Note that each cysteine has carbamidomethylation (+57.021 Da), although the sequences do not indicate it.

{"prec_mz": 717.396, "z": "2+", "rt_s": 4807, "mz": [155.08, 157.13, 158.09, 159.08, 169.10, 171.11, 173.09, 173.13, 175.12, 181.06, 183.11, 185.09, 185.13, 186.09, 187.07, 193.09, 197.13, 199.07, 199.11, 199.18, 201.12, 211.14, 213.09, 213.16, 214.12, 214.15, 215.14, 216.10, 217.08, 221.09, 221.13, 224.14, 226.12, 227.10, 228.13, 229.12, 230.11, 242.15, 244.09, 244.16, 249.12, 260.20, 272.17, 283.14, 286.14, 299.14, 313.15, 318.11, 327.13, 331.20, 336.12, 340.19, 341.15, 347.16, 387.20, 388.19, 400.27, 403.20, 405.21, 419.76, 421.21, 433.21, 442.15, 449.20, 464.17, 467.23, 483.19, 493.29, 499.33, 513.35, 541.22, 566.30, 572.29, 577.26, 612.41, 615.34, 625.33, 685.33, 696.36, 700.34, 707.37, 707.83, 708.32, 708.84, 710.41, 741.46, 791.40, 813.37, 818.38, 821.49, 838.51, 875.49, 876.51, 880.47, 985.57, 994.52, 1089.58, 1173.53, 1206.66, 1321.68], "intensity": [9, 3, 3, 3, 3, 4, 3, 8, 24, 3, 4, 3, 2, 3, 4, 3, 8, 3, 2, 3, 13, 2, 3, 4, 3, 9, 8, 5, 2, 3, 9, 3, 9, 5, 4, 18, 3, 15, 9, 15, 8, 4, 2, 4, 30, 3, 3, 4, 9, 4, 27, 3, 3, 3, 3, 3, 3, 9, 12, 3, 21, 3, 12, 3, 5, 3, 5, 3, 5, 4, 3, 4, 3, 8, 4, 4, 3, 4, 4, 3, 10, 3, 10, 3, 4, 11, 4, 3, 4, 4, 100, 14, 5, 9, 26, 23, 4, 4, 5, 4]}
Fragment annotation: a2+ (201.12); b2+ (229.12); y2+ (244.16); b3+ (286.14); internal DGY (336.12); y3+ (400.27); y7++ (419.76); a4+ (421.21); b4+ (449.20); y8++ (493.29); y4+ (499.33); y5+ (612.41); y6+ (741.46); y7+ (838.51); y8+ (985.57)
Best hit: IDGYFPEIVRPK
Assignment confidence: confident
Chemical formula: C68H104N16O18
Calculated monoisotopic mass: 1432.7715 Da
Matched intensity: 38%

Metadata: Protease for the digest: trypsin. Spectrometer: Q Exactive.